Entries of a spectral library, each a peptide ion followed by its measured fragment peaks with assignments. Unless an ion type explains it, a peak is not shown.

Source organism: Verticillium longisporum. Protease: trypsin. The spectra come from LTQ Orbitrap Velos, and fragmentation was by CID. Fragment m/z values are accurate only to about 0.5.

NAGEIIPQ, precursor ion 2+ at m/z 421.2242
244.21  999 y_2; 598.29  857 b_6; 581.27  185 b_6-NH3 or y_5-H2O; 485.23  142 b_5; 357.30  93 y_3;
580.35  56 b_6-H2O; 372.18  45 b_4; 186.09  41 b_2; 470.23  39 y_4; 695.49  25 b_7
ID confidence: very strong

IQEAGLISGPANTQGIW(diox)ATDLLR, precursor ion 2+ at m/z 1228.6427
1731.92  999 y_16; 1732.92  526 y_16 13C; 1644.87  522 y_15; 1587.88  434 y_14; 906.50  380 y_7;
1076.64  315 y_9; 1645.95  274 y_15 13C; 1305.61  200 y_11; 1419.83  172 y_12; 1844.91  168 y_17;
1588.90  159 y_14 13C; 725.48  141 b_7; 1151.44  125 b_12; 1380.67  117 b_14; 1845.87  116 y_17 13C;
812.34  110 b_8; 1713.88  109 y_16-H2O; 1714.90  101 y_16-H2O 13C; 612.31  98 b_6; 1108.28  89 y_21 2+;
869.38  88 b_9; 1533.69  85 b_16-NH3; 1043.69  84 y_20 2+; 1019.64  82 y_8; 1550.97  81 b_16;
1204.62  71 y_10; 688.55  71 y_6; 1627.82  71 y_15-NH3; 516.55  64 y_4; 707.37  62 b_7-H2O;
1532.72  61 b_16-H2O; 851.34  57 b_9-H2O; 1362.75  55 b_14-H2O; 1363.86  46 b_14-H2O 13C; 1626.85  44 y_15-H2O;
617.45  44 y_5; 1381.67  42 b_14 13C
ID confidence: strong